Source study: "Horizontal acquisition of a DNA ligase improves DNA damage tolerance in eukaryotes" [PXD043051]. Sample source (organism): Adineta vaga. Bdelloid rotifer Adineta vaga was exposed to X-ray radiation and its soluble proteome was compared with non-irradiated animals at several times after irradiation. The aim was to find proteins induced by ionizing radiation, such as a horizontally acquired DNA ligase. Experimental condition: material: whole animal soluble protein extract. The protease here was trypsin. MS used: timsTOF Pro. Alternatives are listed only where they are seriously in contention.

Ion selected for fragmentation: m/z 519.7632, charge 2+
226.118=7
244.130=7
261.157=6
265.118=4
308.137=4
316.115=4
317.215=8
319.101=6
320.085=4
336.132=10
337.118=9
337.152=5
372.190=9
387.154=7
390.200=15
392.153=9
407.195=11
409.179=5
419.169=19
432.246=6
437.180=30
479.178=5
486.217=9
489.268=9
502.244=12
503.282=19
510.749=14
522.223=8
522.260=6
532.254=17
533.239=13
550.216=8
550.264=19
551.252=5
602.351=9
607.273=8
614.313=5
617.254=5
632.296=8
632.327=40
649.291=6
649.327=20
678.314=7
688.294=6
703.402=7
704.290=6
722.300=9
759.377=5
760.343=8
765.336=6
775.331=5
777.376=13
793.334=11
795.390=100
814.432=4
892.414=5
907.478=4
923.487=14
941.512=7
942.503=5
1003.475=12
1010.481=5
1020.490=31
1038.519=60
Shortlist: {"DKYEADAVK": "99%"}
PTMs: none
Calculated mass: 1037.5029 Da
Precursor error: +8.6 ppm
Matched intensity: 48%
Observed mass: 1037.512 Da
Order not fixed by the main ion series: none
Peak labels:
226.118=7 <b2-H2O>
244.130=7 <b2>
261.157=6 <?>
265.118=4 <?>
308.137=4 <?>
316.115=4 <int EAD>
317.215=8 <y3>
319.101=6 <?>
320.085=4 <?>
336.132=10 <?>
337.118=9 <?>
337.152=5 <?>
372.190=9 <?>
387.154=7 <int EADA>
390.200=15 <?>
392.153=9 <?>
407.195=11 <b3>
409.179=5 <?>
419.169=19 <?>
432.246=6 <y4>
437.180=30 <?>
479.178=5 <int YEAD>
486.217=9 <?>
489.268=9 <?>
502.244=12 <?>
503.282=19 <y5>
510.749=14 <parent-H2O²⁺>
522.223=8 <?>
522.260=6 <?>
532.254=17 <?>
533.239=13 <?>
550.216=8 <?>
550.264=19 <?>
551.252=5 <?>
602.351=9 <?>
607.273=8 <b5>
614.313=5 <y6-H2O>
617.254=5 <?>
632.296=8 <?>
632.327=40 <y6>
649.291=6 <?>
649.327=20 <?>
678.314=7 <?>
688.294=6 <?>
703.402=7 <?>
704.290=6 <b6-H2O>
722.300=9 <b6>
759.377=5 <?>
760.343=8 <?>
765.336=6 <?>
775.331=5 <b7-H2O>
777.376=13 <y7-H2O>
793.334=11 <b7>
795.390=100 <y7>
814.432=4 <?>
892.414=5 <b8>
907.478=4 <?>
923.487=14 <y8>
941.512=7 <?>
942.503=5 <?>
1003.475=12 <?>
1010.481=5 <?>
1020.490=31 <?>
1038.519=60 <parent>